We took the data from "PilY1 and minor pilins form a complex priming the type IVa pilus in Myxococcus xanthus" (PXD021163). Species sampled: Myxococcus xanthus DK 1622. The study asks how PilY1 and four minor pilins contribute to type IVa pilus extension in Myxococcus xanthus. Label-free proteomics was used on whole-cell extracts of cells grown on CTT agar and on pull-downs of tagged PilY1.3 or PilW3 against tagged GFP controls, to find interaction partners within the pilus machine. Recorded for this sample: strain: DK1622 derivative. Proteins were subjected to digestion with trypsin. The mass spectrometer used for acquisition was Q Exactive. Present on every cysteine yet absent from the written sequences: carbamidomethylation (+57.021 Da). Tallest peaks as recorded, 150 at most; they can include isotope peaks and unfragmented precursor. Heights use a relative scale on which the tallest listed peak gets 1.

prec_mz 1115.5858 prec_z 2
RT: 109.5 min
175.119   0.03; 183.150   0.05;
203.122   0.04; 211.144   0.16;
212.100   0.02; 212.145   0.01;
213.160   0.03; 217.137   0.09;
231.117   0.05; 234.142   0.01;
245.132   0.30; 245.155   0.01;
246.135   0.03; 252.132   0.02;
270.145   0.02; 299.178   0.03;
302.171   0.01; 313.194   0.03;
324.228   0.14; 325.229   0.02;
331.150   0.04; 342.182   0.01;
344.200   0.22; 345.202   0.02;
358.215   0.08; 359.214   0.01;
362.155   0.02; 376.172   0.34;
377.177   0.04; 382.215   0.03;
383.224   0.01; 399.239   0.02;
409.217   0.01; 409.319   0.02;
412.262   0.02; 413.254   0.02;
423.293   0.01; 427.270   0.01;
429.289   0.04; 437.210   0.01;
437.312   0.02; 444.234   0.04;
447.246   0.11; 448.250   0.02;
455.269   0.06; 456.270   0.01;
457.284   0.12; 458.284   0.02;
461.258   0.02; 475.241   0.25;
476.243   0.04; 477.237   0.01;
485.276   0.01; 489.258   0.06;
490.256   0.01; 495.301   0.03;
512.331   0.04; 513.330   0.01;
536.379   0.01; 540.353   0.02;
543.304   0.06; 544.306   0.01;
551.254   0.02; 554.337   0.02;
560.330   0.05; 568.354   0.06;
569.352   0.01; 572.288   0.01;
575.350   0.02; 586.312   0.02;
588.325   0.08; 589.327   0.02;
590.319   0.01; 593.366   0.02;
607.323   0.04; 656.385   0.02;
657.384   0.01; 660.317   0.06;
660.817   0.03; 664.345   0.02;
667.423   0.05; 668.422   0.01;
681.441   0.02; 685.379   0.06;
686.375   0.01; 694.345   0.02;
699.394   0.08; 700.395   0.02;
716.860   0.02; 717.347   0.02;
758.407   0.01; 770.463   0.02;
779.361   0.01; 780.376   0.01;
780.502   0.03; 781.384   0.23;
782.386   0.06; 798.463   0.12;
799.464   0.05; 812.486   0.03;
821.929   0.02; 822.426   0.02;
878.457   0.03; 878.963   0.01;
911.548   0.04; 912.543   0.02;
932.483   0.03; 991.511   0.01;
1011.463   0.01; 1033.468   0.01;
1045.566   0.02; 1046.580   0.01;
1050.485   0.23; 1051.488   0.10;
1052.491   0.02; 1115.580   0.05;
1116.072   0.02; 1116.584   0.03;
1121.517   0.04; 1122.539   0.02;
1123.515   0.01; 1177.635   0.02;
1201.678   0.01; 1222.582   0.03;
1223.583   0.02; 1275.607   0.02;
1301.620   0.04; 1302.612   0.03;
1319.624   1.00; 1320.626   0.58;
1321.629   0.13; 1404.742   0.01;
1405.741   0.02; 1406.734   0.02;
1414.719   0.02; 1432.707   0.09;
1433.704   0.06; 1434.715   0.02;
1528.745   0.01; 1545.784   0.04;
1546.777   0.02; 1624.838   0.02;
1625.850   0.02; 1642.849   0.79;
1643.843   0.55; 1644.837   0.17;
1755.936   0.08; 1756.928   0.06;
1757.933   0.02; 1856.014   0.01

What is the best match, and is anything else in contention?
MLMVLPLLPTAPGDSSPYATR, 0.99

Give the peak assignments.
y1 (175.119); internal-LP-CO (183.150); internal-MV-CO (203.122); internal-LP (211.144); internal-VL (213.160); a2 (217.137); internal-MV (231.117); b2 (245.132); b2 isotope (246.135); internal-PTA (270.145); internal-LPL (324.228); internal-LPL isotope (325.229); internal-LMV (344.200); internal-LMV isotope (345.202); b3 (376.172); b3 isotope (377.177); internal-LPLL (437.312); a4 (447.246); a4 isotope (448.250); internal-LMVL (457.284); internal-LMVL isotope (458.284); b4 (475.241); b4 isotope (476.243); a5 (560.330); b5 (588.325); b5 isotope (589.327); internal-PLLPTA (593.366); y5 (607.323); a6 (657.384); y13^2 (660.317); y13^2 isotope (660.817); b6 (685.379); y14^2 (716.860); a7 (770.463); y7 (781.384); y7 isotope (782.386); b7 (798.463); b7 isotope (799.464); y16^2 (821.929); y16^2 isotope (822.426); b8 (911.548); y10-NH3 (1033.468); y10 (1050.485); y10 isotope (1051.488); y10 2nd isotope (1052.491); precursor^2 (1115.580); precursor^2 isotope (1116.072); y11 (1121.517); y12 (1222.582); y12 isotope (1223.583); y13-H2O (1301.620); y13-H2O isotope (1302.612); y13 (1319.624); y13 isotope (1320.626); y13 2nd isotope (1321.629); y14 (1432.707); y14 isotope (1433.704); y14 2nd isotope (1434.715); y15 (1545.784); y15 isotope (1546.777); y16-H2O (1624.838); y16-H2O isotope (1625.850); y16 (1642.849); y16 isotope (1643.843); y16 2nd isotope (1644.837); y17 (1755.936); y17 isotope (1756.928); y17 2nd isotope (1757.933)

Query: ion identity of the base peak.
The signal at m/z 1319.624 corresponds to y13, namely the last 13 residues (PTAPGDSSPYATR), charge 1+.

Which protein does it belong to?
4-alpha-glucanotransferase (malQ, Q1CYD7), residues 45 to 65.

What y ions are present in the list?
y1, y5, y7, y10, y11, y12, y13, y14, y15, y16 and y17.